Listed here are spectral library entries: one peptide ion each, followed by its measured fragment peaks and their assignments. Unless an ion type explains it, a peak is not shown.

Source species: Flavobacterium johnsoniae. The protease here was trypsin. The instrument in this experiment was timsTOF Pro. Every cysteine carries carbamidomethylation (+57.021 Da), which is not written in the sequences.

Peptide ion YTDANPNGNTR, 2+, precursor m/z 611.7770
- 237.122; 0.036 "a2+"
- 301.113; 0.016 "internal DAN"
- 362.138; 0.040 "b3-H2O+"
- 380.145; 0.085 "b3+"
- 447.229; 0.042 "y4+"
- 451.183; 0.061 "b4+"
- 547.217; 0.037 "b5-H2O+"
- 561.274; 0.061 "y5+"
- 565.226; 0.166 "b5+"
- 602.770; 0.033 "prec-H2O++"
- 641.299; 0.075 "y6-NH3+"
- 658.329; 1.000 "y6+"
- 759.296; 0.014 "b7-NH3+"
- 772.369; 0.255 "y7+"
- 843.412; 0.106 "y8+"
- 958.434; 0.287 "y9+"
- 1059.475; 0.075 "y10+"
Match confidence: confident